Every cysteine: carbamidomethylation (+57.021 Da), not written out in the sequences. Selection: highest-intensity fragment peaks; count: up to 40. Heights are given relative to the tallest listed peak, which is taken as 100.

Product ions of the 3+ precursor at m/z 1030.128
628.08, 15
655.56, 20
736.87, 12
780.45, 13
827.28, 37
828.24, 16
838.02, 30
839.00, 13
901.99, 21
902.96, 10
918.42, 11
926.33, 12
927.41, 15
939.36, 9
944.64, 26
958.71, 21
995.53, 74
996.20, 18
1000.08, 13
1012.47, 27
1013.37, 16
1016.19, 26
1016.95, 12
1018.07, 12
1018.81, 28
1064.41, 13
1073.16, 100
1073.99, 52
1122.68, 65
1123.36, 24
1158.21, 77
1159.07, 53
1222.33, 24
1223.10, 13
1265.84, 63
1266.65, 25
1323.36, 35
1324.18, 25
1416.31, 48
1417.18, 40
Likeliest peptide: EQWDSQAVNDLQDSYGQEWTYNQRK (prob. 0.99)
PTMs: none
Elemental formula: C133H190N38O48
Intensity explained: 63%
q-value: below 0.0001
Precursor neutral mass: 3087.362 Da
Explained peaks: y10++ at 655.56, y11++ at 736.87, y12++ at 780.45, b7-H2O at 827.28, b7-H2O M+1 at 828.24, y13++ at 838.02, y14++ at 901.99, b8-H2O at 926.33, b8-NH3 at 927.41, y23+++ or b8 at 944.64, y15++ at 958.71, y7 at 995.53, y16++ at 1016.19, y17++ at 1073.16, y18++ at 1122.68, y19++ at 1158.21, y20++ at 1222.33, y21++ at 1265.84, y22++ at 1323.36, y23++ at 1416.31

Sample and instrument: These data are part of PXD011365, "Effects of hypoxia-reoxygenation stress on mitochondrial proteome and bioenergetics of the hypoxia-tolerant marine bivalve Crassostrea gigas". The sample material stems from Magallana gigas. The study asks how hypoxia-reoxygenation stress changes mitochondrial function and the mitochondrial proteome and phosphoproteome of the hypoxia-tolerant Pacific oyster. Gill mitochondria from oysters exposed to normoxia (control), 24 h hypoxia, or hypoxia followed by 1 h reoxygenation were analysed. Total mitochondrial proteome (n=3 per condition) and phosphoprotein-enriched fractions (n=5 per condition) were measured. Sample conditions: material: gill mitochondria; extract: phosphoprotein-enriched mitochondrial proteins. enzyme=trypsin. Fragments were measured at unit resolution, so match them within 0.5 m/z.